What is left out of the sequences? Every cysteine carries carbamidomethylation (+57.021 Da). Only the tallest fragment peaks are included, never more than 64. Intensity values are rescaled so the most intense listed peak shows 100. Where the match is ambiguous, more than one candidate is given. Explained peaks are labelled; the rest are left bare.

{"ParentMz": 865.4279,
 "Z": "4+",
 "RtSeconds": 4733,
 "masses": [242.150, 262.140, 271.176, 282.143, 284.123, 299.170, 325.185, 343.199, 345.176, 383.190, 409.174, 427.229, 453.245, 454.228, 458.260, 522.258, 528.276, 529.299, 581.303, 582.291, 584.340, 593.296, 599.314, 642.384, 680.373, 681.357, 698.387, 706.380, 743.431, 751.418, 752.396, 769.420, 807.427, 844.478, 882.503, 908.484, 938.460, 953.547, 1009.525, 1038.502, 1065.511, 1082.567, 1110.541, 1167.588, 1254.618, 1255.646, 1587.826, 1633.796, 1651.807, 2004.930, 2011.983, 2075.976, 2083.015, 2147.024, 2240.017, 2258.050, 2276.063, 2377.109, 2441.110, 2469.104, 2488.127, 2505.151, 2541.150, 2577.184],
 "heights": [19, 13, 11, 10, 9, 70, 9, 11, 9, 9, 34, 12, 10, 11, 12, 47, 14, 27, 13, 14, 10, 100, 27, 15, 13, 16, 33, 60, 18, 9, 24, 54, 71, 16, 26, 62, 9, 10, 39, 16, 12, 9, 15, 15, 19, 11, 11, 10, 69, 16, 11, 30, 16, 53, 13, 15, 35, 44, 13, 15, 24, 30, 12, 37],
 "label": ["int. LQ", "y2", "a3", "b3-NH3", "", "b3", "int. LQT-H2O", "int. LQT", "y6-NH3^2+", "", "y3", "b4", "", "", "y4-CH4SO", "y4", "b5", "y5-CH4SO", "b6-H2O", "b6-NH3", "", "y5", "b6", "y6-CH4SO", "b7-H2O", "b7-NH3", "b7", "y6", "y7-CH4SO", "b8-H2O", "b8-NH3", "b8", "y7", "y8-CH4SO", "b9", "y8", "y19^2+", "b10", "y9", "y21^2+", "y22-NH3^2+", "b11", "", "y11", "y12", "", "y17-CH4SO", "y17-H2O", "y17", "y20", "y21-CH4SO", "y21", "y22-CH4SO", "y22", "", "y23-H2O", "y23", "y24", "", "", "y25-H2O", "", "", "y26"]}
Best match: NALQTAVALAETEAAESHPGGSVSGTTTTIALM[+15.9949]DK
Reliability: confident
Formula: C144H240N40O56S | Calculated monoisotopic mass: 3457.6883 Da | Bond coverage: 25 of 34 | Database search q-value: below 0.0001 | Source protein: AAA+ ATPase domain-containing protein (SMACR_02851, A0A8S8ZX32) | Stretches of unproven order: N1-L3, S17-H18, P19-V23, G25-T26, D34-K35

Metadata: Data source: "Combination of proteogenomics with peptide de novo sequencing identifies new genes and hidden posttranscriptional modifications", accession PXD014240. The sample was taken from Sordaria macrospora. Conditions of this sample: strain: R19027 (wild type); genotype: wild type; genome: PRJNA391581; material: mycelium; time: 7 days; medium: BMM liquid medium; method: trypsin digestion, pH 8. Protease for the digest: trypsin.